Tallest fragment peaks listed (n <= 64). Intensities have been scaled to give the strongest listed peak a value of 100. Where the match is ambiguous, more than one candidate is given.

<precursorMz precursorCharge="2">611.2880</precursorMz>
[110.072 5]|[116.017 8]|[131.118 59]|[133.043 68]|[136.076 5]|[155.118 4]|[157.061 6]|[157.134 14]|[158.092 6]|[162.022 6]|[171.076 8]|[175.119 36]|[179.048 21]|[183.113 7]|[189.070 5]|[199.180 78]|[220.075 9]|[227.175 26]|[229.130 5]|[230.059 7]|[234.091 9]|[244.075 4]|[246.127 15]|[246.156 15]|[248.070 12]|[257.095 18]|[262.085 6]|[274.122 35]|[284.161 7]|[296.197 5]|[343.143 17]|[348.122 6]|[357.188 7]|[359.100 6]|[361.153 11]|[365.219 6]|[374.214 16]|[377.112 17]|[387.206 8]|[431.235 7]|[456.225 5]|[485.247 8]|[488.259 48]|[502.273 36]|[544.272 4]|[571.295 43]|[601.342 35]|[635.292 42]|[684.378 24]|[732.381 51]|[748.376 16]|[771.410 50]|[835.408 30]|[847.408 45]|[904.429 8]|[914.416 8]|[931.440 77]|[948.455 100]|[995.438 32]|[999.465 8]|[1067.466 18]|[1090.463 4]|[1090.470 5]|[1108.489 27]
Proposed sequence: IC[Carbamidomethyl]TDMVQQAR
Est. probability: 99%
Formula: C48H84N16O17S2
Precursor mass error: -2.2 ppm
Explained intensity: 40%
Bond coverage: 9 of 9
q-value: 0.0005
Precursor neutral mass: 1220.561 Da
Ions assigned: immonium C(cam) (133.04); y1-NH3 (158.09); y1 (175.12); y2-NH3 (229.13); a2 (246.13); y2 (246.16); b2 (274.12); internal TDM (348.12); y3-NH3 (357.19); internal C[Carbamidomethyl]TD-H2O (359.10); y3 (374.21); internal C[Carbamidomethyl]TD (377.11); y4-NH3 (485.25); y4 (502.27); y5 (601.34); y6 (732.38); y7 (847.41); y8 (948.46); y9-H2O (1090.47); y9 (1108.49)

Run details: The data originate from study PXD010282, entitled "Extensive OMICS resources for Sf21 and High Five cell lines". The study's record names Spodoptera frugiperda and Trichoplusia ni. The peptides come from proteins digested with trypsin. The peak lists were processed by MaxQuant, which moves fragments of known charge to their 1+ m/z.